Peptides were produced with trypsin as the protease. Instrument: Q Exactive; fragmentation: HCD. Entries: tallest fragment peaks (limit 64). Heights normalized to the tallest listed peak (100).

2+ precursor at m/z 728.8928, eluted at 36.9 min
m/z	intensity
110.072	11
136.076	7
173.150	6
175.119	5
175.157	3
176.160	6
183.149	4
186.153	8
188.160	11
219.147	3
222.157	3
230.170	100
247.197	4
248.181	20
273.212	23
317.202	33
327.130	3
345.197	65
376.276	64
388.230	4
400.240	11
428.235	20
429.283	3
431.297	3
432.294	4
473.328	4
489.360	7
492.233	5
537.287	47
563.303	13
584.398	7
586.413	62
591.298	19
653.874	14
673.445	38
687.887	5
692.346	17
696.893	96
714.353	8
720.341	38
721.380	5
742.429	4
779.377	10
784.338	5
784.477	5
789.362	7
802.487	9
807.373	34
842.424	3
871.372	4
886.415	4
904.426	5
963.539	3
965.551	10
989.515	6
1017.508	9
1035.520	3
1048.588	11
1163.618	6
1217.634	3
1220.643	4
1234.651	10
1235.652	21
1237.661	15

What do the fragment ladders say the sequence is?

With m/z 728.8928 and charge 2+, the precursor has a neutral mass of 1455.771 Da.

Take water plus a proton (19.018) as the start and read the y series from the C-terminus:
y1 376.276: +357.258 = K(+229.16)
y2 489.360: +113.084 = L/I
y3 586.413: +97.053 = P
y4 673.445: +87.032 = S
y5 802.487: +129.042 = E
y6 965.551: +163.064 = Y
Gap from the last y ion to MH+: 491.23 = a gap that could be D + M(+15.99), or M + M, after taking off the terminal +229.16

Starting from a proton (1.007), the b series reads from the N-terminus:
b1 345.197: +344.190 = D with the terminal +229.16
b2 492.233: +147.036 = M(+15.99)
b4 784.338: +292.105 = a gap that could be E + Y
b5 871.372: +87.034 = S
Gap between the last b ion and the whole peptide (MH+, less water): 567.40 = a gap of unknown composition

matched_peptide = [+229.1629]-DM[+15.9949]YESPIK[+229.1629]; calculated_mass = 1455.769 Da. These steps cannot tell L from I.

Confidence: 99%
Fragment assignments: 136.076 [imm(Y)], 230.170 [intact tag], 317.202 [a1], 345.197 [b1], 376.276 [y1], 428.235 [b2-CH4SO], 489.360 [y2], 492.233 [b2], 586.413 [y3], 591.298 [b3-CH4SO], 673.445 [y4], 696.893 [parent-CH4SO^2+], 720.341 [b4-CH4SO], 784.338 [b4], 784.477 [y5-H2O], 802.487 [y5], 807.373 [b5-CH4SO], 871.372 [b5], 904.426 [b6-CH4SO], 965.551 [y6], 1017.508 [b7-CH4SO], 1048.588 [y7-CH4SO]